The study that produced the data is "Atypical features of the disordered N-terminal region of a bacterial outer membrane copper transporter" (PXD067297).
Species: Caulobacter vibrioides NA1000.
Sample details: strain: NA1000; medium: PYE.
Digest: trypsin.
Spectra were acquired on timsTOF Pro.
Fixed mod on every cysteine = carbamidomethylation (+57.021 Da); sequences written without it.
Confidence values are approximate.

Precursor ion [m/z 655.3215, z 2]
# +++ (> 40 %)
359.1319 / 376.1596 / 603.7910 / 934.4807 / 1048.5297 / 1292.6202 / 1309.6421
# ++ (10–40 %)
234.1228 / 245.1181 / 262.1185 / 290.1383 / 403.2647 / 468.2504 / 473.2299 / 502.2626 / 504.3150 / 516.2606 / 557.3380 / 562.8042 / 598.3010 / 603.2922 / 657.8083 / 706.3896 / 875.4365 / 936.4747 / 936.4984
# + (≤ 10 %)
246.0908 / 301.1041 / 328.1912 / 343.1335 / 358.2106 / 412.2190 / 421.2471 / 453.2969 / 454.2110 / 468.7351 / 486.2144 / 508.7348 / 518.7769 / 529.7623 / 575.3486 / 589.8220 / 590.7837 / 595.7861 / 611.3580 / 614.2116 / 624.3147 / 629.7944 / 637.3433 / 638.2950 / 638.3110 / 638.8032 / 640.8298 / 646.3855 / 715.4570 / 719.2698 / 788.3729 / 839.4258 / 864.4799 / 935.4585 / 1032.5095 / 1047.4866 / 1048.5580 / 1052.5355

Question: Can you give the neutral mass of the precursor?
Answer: Take the m/z, subtract 1.00728, multiply what remains by 2, and you get 1308.628 Da.

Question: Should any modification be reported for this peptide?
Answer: No reportable modification.

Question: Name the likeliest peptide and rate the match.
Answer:
  NFNPMMATAGKK | 99%

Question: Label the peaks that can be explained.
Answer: 403.26 -> y4 | 504.32 -> y5 +T | 575.35 -> y6 +A | 706.39 -> y7 +M | 934.48 -> y9 +PM | 1048.53 -> y10 +N | 598.30 -> y11++ +F | 262.12 -> b2 +NF | 376.16 -> b3 +N | 557.34 -> y6-H2O | 359.13 -> b3-NH3 | 234.12 -> a2 | 1309.64 -> precursor | 358.21 -> TAGK internal